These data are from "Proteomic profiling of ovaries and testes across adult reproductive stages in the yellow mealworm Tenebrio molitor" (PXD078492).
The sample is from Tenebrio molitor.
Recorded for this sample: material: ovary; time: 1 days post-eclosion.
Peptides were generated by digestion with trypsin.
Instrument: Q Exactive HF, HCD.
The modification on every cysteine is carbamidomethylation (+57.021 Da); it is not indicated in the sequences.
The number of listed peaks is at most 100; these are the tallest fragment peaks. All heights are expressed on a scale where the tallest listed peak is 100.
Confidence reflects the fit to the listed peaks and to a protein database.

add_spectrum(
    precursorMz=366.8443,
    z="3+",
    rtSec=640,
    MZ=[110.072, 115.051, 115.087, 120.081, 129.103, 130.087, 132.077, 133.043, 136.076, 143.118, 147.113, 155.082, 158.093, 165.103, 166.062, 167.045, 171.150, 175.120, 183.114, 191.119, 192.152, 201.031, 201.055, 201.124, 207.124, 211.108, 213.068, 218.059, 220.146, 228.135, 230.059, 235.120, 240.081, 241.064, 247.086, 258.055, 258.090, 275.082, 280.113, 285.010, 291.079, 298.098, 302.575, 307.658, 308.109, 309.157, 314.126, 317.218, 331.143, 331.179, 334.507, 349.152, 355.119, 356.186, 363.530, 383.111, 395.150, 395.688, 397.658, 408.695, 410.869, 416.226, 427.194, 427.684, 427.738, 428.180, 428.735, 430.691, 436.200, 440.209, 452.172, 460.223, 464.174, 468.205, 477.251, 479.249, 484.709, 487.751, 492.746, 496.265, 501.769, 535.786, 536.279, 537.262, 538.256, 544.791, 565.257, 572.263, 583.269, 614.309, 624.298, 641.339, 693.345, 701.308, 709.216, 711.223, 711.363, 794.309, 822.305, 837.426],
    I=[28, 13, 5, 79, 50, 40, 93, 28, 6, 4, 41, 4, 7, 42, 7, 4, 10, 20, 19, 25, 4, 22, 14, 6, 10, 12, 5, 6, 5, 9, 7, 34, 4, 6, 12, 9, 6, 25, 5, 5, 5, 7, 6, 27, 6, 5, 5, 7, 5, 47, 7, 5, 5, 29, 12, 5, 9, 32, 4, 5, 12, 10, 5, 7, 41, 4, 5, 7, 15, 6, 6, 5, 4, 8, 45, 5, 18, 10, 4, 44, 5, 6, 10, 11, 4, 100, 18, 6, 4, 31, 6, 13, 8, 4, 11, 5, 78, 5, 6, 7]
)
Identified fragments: {"H immonium": 110.072, "y1-H2O": 129.103, "y1-NH3": 130.087, "C(cam) immonium": 133.043, "y1": 147.113, "b2-NH3": 211.108, "b2": 228.135, "y5 2+": 307.658, "y3": 317.218, "internal CGI": 331.143, "internal HCG": 355.119, "y6 2+": 356.186, "internal CPH": 395.150, "y7-NH3 2+": 427.684, "y7 2+": 436.200, "internal PHCG": 452.172, "y4-NH3": 460.223, "internal HCGI": 468.205, "y4": 477.251, "y8-NH3 2+": 484.709, "internal PHCGI": 565.257, "y5": 614.309, "y6": 711.363, "b7-NH3": 822.305}
Likeliest peptide: LNCPHCGIK
Reliability: secure
Mods: only the fixed ones
Theoretical neutral mass: 1097.5110 Da
Protein: U1-type domain-containing protein (GEV33_007412, A0A8J6HAU6)
Location: 308-316
Species: Tenebrio molitor